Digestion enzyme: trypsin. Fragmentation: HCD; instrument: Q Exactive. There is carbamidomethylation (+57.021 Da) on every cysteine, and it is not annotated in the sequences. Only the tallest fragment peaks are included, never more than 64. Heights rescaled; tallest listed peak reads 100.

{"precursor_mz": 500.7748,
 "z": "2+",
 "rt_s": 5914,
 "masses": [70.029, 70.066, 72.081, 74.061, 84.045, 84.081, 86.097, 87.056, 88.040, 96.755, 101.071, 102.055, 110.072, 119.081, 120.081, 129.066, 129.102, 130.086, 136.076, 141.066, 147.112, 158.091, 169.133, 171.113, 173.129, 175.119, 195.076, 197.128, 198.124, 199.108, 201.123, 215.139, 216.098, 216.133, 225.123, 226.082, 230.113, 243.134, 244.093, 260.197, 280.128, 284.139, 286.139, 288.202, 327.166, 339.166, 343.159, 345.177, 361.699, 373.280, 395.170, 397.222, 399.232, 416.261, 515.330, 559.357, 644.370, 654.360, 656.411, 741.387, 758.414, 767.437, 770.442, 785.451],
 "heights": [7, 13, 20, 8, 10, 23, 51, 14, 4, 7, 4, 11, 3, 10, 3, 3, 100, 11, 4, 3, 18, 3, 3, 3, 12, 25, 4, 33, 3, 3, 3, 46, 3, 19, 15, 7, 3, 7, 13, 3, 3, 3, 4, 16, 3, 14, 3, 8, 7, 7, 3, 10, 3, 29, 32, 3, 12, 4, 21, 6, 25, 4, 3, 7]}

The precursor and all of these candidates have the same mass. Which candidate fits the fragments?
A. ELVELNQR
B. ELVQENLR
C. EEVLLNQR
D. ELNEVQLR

The answer is D. Ion matches (b and y): 3 for A, 4 for B, 1 for C and 7 for D.

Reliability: 99%
Ion assignments:
86.097,immonium L/I
215.139,a2+
515.330,y4+
416.261,y3+
758.414,y6+
175.119,y1+
72.081,immonium V
288.202,y2+
225.123,b2-H2O+
339.166,b3-H2O+
87.056,immonium N
244.093,internal NE
644.370,y5+
102.055,a1+
84.045,immonium E-H2O
226.082,internal NE-H2O
243.134,b2+
741.387,y6-NH3+
101.071,immonium Q
158.091,y1-NH3+
399.232,y3-NH3+
216.098,internal NE-CO
343.159,internal NEV
Likely interfering peptide: SKEPWLLK (2+, m/z 500.79): y1+ 147.112, b2+ 216.133, y2+ 260.197, b3+ 345.177, y3+ 373.280, y4+ 559.357, y5+ 656.411, y6+ 785.451